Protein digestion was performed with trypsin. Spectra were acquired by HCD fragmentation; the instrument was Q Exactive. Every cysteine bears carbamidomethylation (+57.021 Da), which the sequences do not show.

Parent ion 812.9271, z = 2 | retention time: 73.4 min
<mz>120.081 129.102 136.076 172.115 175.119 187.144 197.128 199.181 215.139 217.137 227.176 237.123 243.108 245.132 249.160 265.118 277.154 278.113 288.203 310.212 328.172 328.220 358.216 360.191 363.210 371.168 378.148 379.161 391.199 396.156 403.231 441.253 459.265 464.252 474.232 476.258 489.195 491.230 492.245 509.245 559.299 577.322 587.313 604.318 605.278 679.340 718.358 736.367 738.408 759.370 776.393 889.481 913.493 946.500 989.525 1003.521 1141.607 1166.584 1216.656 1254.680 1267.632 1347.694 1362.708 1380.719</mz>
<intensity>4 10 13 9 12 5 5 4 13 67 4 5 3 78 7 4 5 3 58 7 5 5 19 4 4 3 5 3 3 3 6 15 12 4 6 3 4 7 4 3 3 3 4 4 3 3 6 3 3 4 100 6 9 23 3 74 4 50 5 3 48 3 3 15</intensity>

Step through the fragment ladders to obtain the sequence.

Precursor: m/z 812.9271; charge: 2+; neutral mass: 1623.840 Da.

y series read C-terminus first; origin at water plus a proton (19.018):
y1 175.119: +156.101 = R
y2 288.203: +113.084 = L/I
y3 403.231: +115.028 = D
y? 776.393: +373.162 = residues not identified by this step
y? 889.481: +113.088 = L/I
y? 1003.521: +114.040 = perhaps N, or G + G
y? 1166.584: +163.063 = Y
y? 1267.632: +101.048 = T
y? 1380.719: +113.087 = L/I
Delta mass, final y ion to intact peptide (MH+): 244.13 = a gap that fits F + P, or L/I + M (order open)

We read the b series from the N-terminus, starting from a proton (1.007):
b2 245.132: +244.125 = a gap that fits F + P, or L/I + M (order open)
b3 358.216: +113.084 = L/I
b4 459.265: +101.049 = T
b? 736.367: +277.102 = a gap that fits N + Y (order open)
b? 946.500: +210.133 = a gap that fits L/I + P (order open)

The complement of y 776.393 lies 97.04 from b 946.500: P
The complement of y 403.231 lies 276.12 from b 946.500: a gap that fits E + F (order open)

Together the steps give [gap 244.125]LTY[gap 114.040]LP[gap 276.12]DLR, with each open stretch written as its mass. Each L may be isoleucine.

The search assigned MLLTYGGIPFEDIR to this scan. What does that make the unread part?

Gap 244.125 -> ML (244.125)
Gap 114.040 -> GG (114.043)
Gap 276.12 -> FE (276.111)
Calculated mass 1623.833 Da; observed 1623.840 Da.

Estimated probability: 99%
Assigned peaks:
| m/z | ion |
|---|---|
| 120.081 | Imm-F |
| 136.076 | Imm-Y |
| 175.119 | y1 |
| 187.144 | internal-LT-CO |
| 197.128 | internal-LT-H2O |
| 199.181 | internal-LL-CO |
| 215.139 | internal-LT |
| 217.137 | a2 |
| 227.176 | internal-LL |
| 237.123 | internal-TY-CO |
| 245.132 | b2 |
| 265.118 | internal-TY |
| 278.113 | internal-YGG |
| 288.203 | y2 |
| 358.216 | b3 |
| 379.161 | internal-TYGG |
| 391.199 | internal-YGGI |
| 403.231 | y3 |
| 441.253 | b4-H2O |
| 459.265 | b4 |
| 489.195 | internal-PFED |
| 604.318 | b5-H2O |
| 718.358 | b7-H2O |
| 736.367 | b7 |
| 759.370 | y6-NH3 |
| 776.393 | y6 |
| 889.481 | y7 |
| 946.500 | b9 |
| 1003.521 | y9 |
| 1166.584 | y10 |
| 1267.632 | y11 |
| 1362.708 | y12-H2O |
| 1380.719 | y12 |